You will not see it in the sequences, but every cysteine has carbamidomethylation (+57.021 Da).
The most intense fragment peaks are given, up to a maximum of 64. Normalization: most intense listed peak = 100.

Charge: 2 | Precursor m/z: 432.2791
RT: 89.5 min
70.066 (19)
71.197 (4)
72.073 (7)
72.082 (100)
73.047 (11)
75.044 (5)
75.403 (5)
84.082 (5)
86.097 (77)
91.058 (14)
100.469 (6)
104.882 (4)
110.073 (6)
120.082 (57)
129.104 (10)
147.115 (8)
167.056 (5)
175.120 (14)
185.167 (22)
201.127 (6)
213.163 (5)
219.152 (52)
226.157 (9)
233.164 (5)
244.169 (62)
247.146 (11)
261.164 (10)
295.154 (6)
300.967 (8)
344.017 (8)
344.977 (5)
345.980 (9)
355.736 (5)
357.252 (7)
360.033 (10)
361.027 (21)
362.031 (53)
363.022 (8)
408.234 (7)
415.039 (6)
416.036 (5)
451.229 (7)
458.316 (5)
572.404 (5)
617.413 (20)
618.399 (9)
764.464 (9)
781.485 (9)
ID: VFFLLPK (95%)
Mods: none; Monoisotopic mass: 862.5317 Da; Precursor error: +13.9 ppm; Protein match: DNA-dependent protein kinase catalytic subunit (PRKDC, P78527); Position in protein: 2382-2388; Organism: Homo sapiens; Precursor neutral mass: 862.544 Da
Interpreted peaks: 70.066 [imm P], 72.082 [imm V], 84.082 [imm K-17], 86.097 [imm L/I], 120.082 [imm F], 129.104 [y1-18], 147.115 [y1], 219.152 [a2], 226.157 [y2-18], 244.169 [y2], 247.146 [b2], 261.164 [int(FL)], 357.252 [y3], 408.234 [int(FFL)], 617.413 [y5], 764.464 [y6]

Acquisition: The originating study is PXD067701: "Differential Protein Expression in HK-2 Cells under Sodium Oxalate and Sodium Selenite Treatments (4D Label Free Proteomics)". The sample was obtained from Homo sapiens. Conditions of this sample: strain: HK-2; material: cells. Protease used: trypsin. Instrument = Q Exactive; fragmentation = HCD.